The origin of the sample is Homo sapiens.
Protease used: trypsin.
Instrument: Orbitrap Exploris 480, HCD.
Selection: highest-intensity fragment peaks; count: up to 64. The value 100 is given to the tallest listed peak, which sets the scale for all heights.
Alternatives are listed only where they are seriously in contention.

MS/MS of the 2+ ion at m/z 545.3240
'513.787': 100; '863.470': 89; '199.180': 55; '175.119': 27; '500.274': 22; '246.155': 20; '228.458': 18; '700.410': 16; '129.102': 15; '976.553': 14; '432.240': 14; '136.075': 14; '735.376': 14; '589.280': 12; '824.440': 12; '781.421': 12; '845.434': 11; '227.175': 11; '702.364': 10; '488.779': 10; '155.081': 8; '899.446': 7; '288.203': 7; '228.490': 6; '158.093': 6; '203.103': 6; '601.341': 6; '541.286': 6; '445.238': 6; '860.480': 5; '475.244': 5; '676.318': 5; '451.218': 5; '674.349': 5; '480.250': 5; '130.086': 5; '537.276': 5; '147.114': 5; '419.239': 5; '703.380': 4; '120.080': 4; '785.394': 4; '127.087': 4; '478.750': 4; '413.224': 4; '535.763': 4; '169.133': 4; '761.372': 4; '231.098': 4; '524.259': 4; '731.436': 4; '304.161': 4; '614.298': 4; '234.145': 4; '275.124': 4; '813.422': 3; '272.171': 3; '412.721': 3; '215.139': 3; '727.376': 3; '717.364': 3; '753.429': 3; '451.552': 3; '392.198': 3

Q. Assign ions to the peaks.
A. 129.102 = y1-18, 130.086 = y1-17, 136.075 = Imm-Y, 147.114 = y1, 199.180 = a2, 227.175 = b2, 234.145 = y2, 419.239 = internal-YVR, 432.240 = y7^2, 445.238 = y4, 488.779 = y8^2, 601.341 = y5, 700.410 = y6, 863.470 = y7, 976.553 = y8

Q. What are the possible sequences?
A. LIYVRPNSK
Conf.: very strong, 99%
Other possibilities: none found

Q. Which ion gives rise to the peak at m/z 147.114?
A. The m/z 147.114 peak is y1, meaning the last residue (K), charge 1+.

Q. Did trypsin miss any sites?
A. Missed sites: 0.